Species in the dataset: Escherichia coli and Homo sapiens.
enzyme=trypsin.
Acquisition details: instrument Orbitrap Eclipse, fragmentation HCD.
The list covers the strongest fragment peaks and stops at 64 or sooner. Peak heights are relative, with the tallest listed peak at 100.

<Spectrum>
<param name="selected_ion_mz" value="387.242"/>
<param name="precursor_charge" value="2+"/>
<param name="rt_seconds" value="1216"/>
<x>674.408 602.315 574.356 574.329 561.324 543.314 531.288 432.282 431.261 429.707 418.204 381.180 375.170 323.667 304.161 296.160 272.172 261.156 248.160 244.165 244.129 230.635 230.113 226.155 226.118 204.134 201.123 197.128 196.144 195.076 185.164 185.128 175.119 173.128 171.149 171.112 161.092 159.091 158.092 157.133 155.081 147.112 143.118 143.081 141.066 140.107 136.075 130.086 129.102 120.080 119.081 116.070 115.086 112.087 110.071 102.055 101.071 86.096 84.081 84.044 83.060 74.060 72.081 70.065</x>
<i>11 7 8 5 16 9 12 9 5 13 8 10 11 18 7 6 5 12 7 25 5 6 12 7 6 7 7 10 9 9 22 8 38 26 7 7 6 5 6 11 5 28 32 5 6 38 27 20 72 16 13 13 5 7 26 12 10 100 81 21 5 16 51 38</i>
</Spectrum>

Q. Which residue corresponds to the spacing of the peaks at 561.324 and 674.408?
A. The distance between the peaks is 113.084, which fits the residue mass of leucine or isoleucine (L/I), 113.084.

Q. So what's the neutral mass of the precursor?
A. Using (m/z − 1.00728) × 2, the mass is 772.469 Da.

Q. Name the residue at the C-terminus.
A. Lysine, K.

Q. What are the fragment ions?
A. 72.081 = Imm-V, 74.060 = Imm-T, 84.044 = Imm-E-H2O, 84.081 = Imm-K-NH3, 86.096 = Imm-L/I, 102.055 = Imm-E, 129.102 = y1-H2O, 130.086 = y1-NH3, 147.112 = y1, 185.164 = a2, 432.282 = y4, 543.314 = y5-H2O, 561.324 = y5, 674.408 = y6

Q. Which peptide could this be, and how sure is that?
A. VLETALK, probability 85%; else VLIEATK, probability 10%

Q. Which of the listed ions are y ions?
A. y1, y4, y5 and y6.

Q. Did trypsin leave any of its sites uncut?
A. None.